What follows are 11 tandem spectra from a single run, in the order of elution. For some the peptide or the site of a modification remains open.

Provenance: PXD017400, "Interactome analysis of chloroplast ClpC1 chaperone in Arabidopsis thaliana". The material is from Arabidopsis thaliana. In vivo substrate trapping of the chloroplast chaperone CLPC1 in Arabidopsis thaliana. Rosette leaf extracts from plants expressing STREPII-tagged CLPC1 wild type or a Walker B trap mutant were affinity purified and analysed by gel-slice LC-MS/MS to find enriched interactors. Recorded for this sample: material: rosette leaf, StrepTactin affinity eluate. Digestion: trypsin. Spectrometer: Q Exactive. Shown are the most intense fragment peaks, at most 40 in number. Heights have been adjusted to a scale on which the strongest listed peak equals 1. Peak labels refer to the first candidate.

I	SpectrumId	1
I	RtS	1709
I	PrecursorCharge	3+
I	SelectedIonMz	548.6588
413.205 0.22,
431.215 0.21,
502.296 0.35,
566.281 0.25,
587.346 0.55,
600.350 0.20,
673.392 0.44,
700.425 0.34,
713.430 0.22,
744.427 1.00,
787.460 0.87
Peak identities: y5 (587.346) | y6 +L (700.425) | y7 +S (787.460) | b7 (673.392) | b8 +A (744.427) | internal SLTE (431.215)
Top hit: KIVSSTGALSLTEIPK 90%
Mods: none
Precursor mass error: +2.5 ppm

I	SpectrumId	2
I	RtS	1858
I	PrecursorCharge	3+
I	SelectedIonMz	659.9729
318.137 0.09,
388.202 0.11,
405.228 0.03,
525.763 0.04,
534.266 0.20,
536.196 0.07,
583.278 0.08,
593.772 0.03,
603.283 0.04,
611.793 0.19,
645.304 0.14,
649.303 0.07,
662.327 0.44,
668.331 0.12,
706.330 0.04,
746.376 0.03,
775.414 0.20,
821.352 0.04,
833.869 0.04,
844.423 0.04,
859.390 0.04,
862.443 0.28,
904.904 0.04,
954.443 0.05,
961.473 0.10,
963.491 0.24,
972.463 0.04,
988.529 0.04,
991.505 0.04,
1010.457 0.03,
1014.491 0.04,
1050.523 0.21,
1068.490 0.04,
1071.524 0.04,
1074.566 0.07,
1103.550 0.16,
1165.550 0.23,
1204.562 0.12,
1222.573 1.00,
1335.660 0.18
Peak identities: b7 (963.491) | b8 +S (1050.523) | b8^2 (525.763) | b9 +D (1165.550) | b9^2 (583.278) | b10 +G (1222.573) | b10^2 (611.793) | b10-18 (1204.562) | b10-17^2 (603.283)
Top hit: VC(cam)IEKWFSDGHNTC(cam)PK 30% / another sequence or form 70%

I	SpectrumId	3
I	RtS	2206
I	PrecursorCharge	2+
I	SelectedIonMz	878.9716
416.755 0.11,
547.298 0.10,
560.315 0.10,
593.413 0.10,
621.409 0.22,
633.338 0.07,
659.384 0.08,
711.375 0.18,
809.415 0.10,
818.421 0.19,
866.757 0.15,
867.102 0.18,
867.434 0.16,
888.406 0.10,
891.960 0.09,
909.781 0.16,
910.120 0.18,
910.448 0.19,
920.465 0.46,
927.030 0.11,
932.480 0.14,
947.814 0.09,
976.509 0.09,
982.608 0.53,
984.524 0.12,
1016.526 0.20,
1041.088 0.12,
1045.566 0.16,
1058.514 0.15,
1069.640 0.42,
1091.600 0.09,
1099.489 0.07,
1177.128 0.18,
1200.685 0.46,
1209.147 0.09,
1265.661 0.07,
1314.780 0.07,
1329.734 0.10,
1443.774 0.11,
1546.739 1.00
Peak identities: y5 (560.315) | y6 +V (659.384) | y9 +PIL (982.608) | y10 +S (1069.640) | y11 +M (1200.685) | y12 +E (1329.734) | y13 +N (1443.774)
Top hit: ALENEMSPILVVATNR 90%
Mods: none
Precursor mass error: +5.5 ppm

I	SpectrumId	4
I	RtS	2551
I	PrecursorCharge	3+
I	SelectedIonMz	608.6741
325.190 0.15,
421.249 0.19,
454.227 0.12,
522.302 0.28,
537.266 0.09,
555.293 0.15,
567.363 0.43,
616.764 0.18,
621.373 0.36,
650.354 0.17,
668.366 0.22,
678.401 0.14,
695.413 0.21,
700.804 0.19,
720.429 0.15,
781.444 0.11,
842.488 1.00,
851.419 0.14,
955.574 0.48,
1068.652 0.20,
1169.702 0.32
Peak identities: y5 (567.363) | y6 +Q (695.413) | y7 +F (842.488) | y8 +I (955.574) | y9 +L (1068.652) | y10 +T (1169.702) | y6-17 (678.401) | b8-18 (851.419) | internal PNLE (454.227)
Top hit: NSPNLETLIFQGLIHK 90%
Mods: none
Precursor mass error: +3.5 ppm

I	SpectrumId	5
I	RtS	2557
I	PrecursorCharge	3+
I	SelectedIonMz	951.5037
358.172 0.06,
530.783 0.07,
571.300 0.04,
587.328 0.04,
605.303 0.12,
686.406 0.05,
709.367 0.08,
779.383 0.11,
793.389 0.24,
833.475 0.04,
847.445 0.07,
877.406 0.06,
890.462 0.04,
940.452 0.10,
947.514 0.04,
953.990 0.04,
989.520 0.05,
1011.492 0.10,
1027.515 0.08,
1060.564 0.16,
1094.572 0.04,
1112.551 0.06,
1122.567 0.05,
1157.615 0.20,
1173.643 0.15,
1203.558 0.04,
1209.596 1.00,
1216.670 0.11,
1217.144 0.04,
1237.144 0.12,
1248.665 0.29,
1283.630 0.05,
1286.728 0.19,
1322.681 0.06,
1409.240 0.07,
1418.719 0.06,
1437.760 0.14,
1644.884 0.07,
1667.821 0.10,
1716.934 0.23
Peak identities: y6 (793.389) | y7 +F (940.452) | y8 +A (1011.492) | y9 +T (1112.551) | y10 +P (1209.596) | y10^2 (605.303) | y11 +L (1322.681) | y15 (1716.934) | b4 (358.172) | b15^2 (709.367)
Top hit: SGNVPGVGLM(ox)HAPIALLPTAFPEAYWK 90%
Mods: oxidation on M10
Precursor mass error: +5.7 ppm

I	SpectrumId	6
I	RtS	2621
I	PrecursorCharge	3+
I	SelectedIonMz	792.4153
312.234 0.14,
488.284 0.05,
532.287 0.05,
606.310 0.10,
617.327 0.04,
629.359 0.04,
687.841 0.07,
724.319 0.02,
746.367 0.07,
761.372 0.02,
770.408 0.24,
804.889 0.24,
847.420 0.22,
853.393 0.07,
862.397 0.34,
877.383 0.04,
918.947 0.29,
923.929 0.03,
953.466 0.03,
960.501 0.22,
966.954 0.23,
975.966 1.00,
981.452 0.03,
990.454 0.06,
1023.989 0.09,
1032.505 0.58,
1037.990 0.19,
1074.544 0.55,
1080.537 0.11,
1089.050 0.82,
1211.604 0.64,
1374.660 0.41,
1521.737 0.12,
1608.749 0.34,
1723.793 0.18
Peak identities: y4 (488.284) | y5 +E (617.327) | y6 +E (746.367) | y7 +T (847.420) | y8 +L (960.501) | y9 +N (1074.544) | y10 +H (1211.604) | y10^2 (606.310) | y11 +Y (1374.660) | y11^2 (687.841) | y12 +F (1521.737) | y12^2 (761.372) | y13 +S (1608.749) | y13^2 (804.889) | y14 +D (1723.793) | y14^2 (862.397) | y15^2 +L (918.947) | y16^2 +N (975.966) | y17^2 +I (1032.505) | y18^2 +L (1089.050) | b3 +VVL (312.234) | y14-18^2 (853.393) | y16-18^2 (966.954) | y17-17^2 (1023.989) | y18-17^2 (1080.537)
Top hit: VVLINLDSFYHNLTEEELAR 99%
Mods: none
Precursor mass error: +3.0 ppm
Source protein: Uridine kinase-like protein 4 (UKL4, O65583)

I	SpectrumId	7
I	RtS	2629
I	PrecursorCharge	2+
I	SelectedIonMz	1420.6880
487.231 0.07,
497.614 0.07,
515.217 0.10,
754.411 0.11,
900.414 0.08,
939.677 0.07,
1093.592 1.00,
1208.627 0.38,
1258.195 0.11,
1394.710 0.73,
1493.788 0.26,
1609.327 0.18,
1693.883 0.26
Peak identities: y6 (754.411) | y9 +PEI (1093.592) | y10 +D (1208.627) | y12 +SV (1394.710) | y13 +V (1493.788) | y15 +SL (1693.883) | b4 (515.217)
Top hit: (ac)-M(ox)EPVSSWGNTSLVSVDPEIHDLIEK 90%
Mods: acetylation on the N-terminus and oxidation on M1
Precursor mass error: +1.0 ppm

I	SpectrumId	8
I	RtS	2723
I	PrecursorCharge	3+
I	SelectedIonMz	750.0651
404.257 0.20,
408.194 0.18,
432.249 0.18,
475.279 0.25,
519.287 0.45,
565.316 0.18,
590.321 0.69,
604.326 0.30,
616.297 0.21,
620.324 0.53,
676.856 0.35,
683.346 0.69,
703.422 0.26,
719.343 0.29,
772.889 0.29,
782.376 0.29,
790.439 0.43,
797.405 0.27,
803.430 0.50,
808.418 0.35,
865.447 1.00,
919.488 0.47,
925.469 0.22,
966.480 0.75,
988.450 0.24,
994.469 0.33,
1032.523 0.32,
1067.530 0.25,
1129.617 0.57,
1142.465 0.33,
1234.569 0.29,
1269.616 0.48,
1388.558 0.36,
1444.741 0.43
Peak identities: y4 (432.249) | y5 +S (519.287) | y6 +A (590.321) | y8 +SL (790.439) | y9 +E (919.488) | y11 +PL (1129.617) | y11^2 (565.316) | y14 +PMS (1444.741) | b9 (1032.523) | internal MLY (408.194)
Top hit: IMLYSPVPMSPLESLASSAVR 90%
Mods: none
Precursor mass error: +4.1 ppm
Source protein: Pyruvate kinase (AXX17_At5g55530, A0A178UH02)

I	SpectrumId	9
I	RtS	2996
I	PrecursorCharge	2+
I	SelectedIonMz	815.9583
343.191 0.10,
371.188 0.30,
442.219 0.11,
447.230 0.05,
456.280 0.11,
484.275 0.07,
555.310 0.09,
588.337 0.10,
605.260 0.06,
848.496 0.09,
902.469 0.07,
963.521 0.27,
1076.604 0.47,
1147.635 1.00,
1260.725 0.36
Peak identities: y5 (588.337) | y7 +FI (848.496) | y8 +D (963.521) | y9 +L (1076.604) | y10 +A (1147.635) | y11 +I (1260.725) | b4 (371.188) | b5 +I (484.275) | b6 +A (555.310) | y4-17 (456.280)
Top hit: AGELIALDFIDNVIK 90%
Mods: none
Precursor mass error: +2.6 ppm

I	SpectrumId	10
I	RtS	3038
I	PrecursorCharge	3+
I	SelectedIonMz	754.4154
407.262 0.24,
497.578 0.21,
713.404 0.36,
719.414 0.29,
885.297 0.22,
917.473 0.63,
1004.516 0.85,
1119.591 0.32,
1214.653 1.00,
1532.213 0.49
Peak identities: y7 (917.473) | y8 +S (1004.516) | y10 +PL (1214.653) | b6 (719.414)
Top hit: LFFTPLLTNPLSPTFYYVK 60% / another sequence or form 40%

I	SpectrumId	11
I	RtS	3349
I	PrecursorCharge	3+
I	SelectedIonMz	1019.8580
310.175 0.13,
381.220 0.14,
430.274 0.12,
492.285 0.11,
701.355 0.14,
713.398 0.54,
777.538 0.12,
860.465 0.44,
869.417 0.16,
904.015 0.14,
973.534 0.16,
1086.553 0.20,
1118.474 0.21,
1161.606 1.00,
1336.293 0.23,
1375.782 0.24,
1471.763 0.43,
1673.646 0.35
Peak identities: y4 (430.274) | y7 +PAD (713.398) | y8 +F (860.465) | y9 +I (973.534) | y11 +GM (1161.606) | y20^2 (1086.553) | b13 (1471.763) | b3-17 (310.175) | b8-17 (869.417)
Top hit: QVVSLC(cam)QAPFLLDDPNVGMIFPADAIAR 90%
Mods: carbamidomethylation on C6
Precursor mass error: +1.9 ppm